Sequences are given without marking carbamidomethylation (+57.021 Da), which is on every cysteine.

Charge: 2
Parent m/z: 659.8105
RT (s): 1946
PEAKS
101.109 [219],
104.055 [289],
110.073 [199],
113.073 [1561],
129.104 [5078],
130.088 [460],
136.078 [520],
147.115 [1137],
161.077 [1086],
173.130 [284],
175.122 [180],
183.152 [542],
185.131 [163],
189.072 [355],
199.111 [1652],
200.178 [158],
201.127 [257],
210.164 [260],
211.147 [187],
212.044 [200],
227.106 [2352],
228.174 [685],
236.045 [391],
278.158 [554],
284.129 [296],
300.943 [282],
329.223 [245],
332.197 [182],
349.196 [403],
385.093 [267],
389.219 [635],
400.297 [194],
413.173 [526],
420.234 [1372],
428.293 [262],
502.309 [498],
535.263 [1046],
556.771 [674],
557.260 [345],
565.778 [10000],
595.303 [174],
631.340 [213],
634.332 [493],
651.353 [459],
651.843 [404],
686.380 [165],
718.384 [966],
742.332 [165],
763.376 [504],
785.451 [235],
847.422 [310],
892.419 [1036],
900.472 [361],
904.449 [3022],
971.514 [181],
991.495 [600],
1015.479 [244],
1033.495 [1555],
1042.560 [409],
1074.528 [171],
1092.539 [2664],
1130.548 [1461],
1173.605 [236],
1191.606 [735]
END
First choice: GMPEGESELGGQK (confidence 0.99)
Modifications: none
Formula: C53H87N15O22S
Monoisotopic mass: 1317.5871 Da
Error: +14.7 ppm
Cleavages seen: 9 of 12
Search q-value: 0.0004
Fragment annotation: imm K (101.109), imm M (104.055), y1-H2O (129.104), y1-NH3 (130.088), y1 (147.115), a2 (161.077), b2 (189.072), int(PE-CO) (199.111), int(PE) (227.106), int(PEG) (284.129), y3 (332.197), y4 (389.219), int(PEGE) (413.173), y5 (502.309), y11-H2O++ (556.771), y11-NH3++ (557.260), y11++ (565.778), y7 (718.384), y8 (847.422), y9 (904.449), y10-H2O (1015.479), y10 (1033.495), y11 (1130.548)

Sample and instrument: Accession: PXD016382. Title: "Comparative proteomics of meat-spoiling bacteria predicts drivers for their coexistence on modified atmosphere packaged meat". Sample conditions: material: bacterial cells; medium: meat simulation medium; time: exponential growth phase. The digestion used trypsin. Mass spectrometer Q Exactive HF-X, fragmentation HCD.